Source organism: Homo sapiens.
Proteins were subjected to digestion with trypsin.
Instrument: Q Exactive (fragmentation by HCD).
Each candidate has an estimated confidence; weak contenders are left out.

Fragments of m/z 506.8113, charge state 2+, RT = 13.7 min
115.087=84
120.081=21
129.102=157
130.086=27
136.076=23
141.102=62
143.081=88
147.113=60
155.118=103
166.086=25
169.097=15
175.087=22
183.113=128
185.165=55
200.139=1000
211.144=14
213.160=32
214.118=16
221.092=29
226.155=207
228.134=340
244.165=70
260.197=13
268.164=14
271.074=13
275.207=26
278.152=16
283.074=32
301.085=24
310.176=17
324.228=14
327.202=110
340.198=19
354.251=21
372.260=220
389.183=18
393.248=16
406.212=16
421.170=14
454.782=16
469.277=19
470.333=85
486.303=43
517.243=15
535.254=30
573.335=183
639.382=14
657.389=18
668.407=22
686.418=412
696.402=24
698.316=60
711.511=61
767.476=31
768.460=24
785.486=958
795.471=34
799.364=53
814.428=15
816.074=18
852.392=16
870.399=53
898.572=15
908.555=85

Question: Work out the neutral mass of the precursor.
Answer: Take the m/z, subtract 1.00728, multiply what remains by 2, and you get 1011.608 Da.

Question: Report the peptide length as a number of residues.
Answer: Residues: 9.

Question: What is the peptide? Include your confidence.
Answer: NIVLSNPKK (confidence 99%)

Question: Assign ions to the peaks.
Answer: a2 (200.139), y7 (785.486), y6 (686.418), b2 (228.134), y3 (372.260), PK internal (226.155), y5 (573.335), y1-H2O (129.102), b3 (327.202), y1 (147.113), IV-CO internal (185.165), y4 (486.303), IV internal (213.160), y7-H2O (767.476), y1-NH3 (130.086), y2 (275.207), y7-NH3 (768.460), y6-H2O (668.407), y3-H2O (354.251), y4-NH3 (469.277), NPK internal (340.198), b3-NH3 (310.176), y7(2+) (393.248), y8 (898.572)
Probably co-isolated: AAATYEQMK, charge 2, m/z 506.74; its peaks: b2 (143.081), b3 (214.118), y2 (278.152), y3 (406.212), y4 (535.254), y5 (698.316), y6 (799.364), y7 (870.399)